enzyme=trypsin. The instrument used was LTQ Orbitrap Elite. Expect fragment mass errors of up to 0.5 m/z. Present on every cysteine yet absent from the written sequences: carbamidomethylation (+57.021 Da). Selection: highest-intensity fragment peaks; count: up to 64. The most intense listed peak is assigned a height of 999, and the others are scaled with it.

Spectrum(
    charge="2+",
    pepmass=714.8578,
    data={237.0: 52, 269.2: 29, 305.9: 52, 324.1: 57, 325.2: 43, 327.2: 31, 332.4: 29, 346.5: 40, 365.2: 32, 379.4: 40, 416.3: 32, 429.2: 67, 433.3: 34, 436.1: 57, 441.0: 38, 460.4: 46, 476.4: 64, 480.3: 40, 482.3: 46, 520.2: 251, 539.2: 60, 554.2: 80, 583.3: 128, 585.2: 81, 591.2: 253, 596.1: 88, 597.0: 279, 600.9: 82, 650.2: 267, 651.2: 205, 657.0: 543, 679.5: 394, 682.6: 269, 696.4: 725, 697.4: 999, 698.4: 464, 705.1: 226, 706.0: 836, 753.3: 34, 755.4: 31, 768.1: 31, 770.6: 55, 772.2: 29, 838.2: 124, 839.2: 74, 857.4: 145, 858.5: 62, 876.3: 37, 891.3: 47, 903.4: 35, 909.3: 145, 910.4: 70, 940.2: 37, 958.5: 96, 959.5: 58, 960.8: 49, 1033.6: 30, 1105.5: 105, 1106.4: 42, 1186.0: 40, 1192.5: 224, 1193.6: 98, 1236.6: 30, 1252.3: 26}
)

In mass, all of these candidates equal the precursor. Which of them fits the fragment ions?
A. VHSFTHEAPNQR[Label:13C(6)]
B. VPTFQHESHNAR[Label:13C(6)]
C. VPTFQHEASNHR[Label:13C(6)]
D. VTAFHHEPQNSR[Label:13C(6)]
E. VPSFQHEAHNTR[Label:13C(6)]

A, VHSFTHEAPNQR[Label:13C(6)]. Matching b and y ions: 12 for A, 2 for B, 3 for C, 1 for D and 3 for E.

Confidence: 0.99
Assignments:
parent-H2O^2+	706.0
y10^2+	597.0
y5	591.2
y4	520.2
y10	1192.5
b8	909.3
y7	857.4
b7	838.2
y9	1105.5
y10 isotope	1193.6
y8	958.5
b5-H2O	554.2
b7 isotope	839.2
b8 isotope	910.4
y7^2+	429.2
y7 isotope	858.5
y8 isotope	959.5
b3	324.1
b2	237.0
b8-H2O	891.3
y9 isotope	1106.4